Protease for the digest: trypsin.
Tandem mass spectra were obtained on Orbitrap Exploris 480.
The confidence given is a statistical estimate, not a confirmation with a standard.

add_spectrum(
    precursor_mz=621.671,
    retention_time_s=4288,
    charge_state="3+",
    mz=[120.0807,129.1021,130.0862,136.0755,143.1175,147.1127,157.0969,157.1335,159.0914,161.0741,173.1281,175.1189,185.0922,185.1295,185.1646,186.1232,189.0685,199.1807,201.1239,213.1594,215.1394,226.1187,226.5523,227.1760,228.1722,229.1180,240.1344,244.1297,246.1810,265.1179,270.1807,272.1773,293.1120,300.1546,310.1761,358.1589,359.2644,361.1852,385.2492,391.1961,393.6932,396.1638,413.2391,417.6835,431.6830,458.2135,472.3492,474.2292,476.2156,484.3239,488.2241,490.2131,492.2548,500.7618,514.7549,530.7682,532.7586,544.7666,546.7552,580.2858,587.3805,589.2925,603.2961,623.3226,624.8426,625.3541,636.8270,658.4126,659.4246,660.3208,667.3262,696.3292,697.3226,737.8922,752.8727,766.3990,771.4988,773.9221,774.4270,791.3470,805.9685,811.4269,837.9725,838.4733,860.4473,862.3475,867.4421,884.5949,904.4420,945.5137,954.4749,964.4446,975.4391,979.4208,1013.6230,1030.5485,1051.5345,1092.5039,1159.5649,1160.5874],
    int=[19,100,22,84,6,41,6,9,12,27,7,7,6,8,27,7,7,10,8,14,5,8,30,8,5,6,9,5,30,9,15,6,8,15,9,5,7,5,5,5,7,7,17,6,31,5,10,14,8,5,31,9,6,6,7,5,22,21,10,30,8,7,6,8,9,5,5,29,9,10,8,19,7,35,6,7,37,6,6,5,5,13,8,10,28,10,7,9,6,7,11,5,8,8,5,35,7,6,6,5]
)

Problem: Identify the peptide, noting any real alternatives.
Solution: {"GMKEKEM(+15.99)EIIADLIVK": 0.99}

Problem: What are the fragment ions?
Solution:
| m/z | ion |
|---|---|
| 129.10 | y1-H2O |
| 130.09 | y1-NH3 |
| 147.11 | y1 |
| 161.07 | a2 |
| 189.07 | b2 |
| 228.17 | y2-H2O |
| 246.18 | y2 |
| 300.15 | IAD internal |
| 359.26 | y3 |
| 413.24 | IIAD internal |
| 472.35 | y4 |
| 490.21 | b8 2+ |
| 546.76 | b9 2+ |
| 587.38 | y5 |
| 603.30 | b10 2+ |
| 658.41 | y6 |
| 696.33 | b12 2+ |
| 752.87 | b13 2+ |
| 771.50 | y7 |
| 773.92 | y13 2+ |
| 774.43 | y13 2+ isotope |
| 805.97 | y14-CH4SO 2+ |
| 837.97 | y14 2+ |
| 838.47 | y14 2+ isotope |
| 979.42 | b8 |
| 1013.62 | y9 |
| 1092.50 | b9 |
Probably mixed in: IVGISIAIDEGR (2+), giving y1 175.12, b2 213.16, b3 270.18, y3 361.19, y5 589.29, y8 860.45, y10 1030.55